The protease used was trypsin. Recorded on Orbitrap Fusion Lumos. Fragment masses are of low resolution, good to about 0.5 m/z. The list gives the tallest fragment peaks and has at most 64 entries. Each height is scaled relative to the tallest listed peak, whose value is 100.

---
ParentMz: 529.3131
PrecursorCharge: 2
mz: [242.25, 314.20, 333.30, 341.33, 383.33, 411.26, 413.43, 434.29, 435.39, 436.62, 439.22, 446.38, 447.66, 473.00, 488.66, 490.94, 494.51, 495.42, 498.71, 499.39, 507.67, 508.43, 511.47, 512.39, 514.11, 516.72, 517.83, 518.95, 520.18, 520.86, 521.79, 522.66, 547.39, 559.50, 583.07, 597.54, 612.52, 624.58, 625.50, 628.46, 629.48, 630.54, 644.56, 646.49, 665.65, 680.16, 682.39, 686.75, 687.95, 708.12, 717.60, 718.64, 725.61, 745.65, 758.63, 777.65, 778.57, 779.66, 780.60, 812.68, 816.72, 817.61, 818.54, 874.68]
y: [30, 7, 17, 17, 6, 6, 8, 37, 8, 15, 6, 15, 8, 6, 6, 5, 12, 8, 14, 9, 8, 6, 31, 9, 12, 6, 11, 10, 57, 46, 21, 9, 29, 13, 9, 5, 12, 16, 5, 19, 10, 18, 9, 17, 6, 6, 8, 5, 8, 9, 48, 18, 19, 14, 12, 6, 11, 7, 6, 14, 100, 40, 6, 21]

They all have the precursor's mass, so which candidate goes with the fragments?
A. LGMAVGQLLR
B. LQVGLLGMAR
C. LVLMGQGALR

B fits best.

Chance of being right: 99%
Fragment ions:
y(4): 434.29
y(5) +L: 547.39
y(7) +GL: 717.60
y(8) +V: 816.72
y(9)++ +Q: 473.00
b(2) +LQ: 242.25
b(3) +V: 341.33
b(5) +GL: 511.47
b(6) +L: 624.58
b(8) +GM: 812.68
b(5)-NH3: 494.51
precursor-H2O++: 520.18
y(4) isotope: 435.39
b(5) isotope: 512.39
b(6) isotope: 625.50
y(7) isotope: 718.64
y(8) isotope: 817.61